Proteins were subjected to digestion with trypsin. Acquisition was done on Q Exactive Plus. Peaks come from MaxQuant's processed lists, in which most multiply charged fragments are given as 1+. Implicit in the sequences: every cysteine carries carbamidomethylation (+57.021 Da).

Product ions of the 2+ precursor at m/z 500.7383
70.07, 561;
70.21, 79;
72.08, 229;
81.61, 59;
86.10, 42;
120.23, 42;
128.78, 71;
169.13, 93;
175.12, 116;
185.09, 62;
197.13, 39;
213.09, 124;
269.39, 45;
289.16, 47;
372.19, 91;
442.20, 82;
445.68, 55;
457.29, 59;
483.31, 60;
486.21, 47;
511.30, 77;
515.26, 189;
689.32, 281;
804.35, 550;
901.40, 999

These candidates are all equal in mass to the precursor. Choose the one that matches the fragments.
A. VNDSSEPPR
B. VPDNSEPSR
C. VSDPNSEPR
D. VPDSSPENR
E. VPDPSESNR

D; VPDSSPENR. Looking at matched b and y ions, we get 2 for A, 5 for B, 2 for C, 8 for D and 6 for E.

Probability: 0.99
Fragment matches: 175.12 (y1) | 289.16 (y2) | 515.26 (y4) | 689.32 (y6) | 804.35 (y7) | 901.40 (y8) | 197.13 (b2) | 486.21 (b5) | 442.20 (y8-H2O²⁺) | 169.13 (a2) | 185.09 (internal SP) | 213.09 (internal PD) | 70.07 (Imm-P) | 72.08 (Imm-V)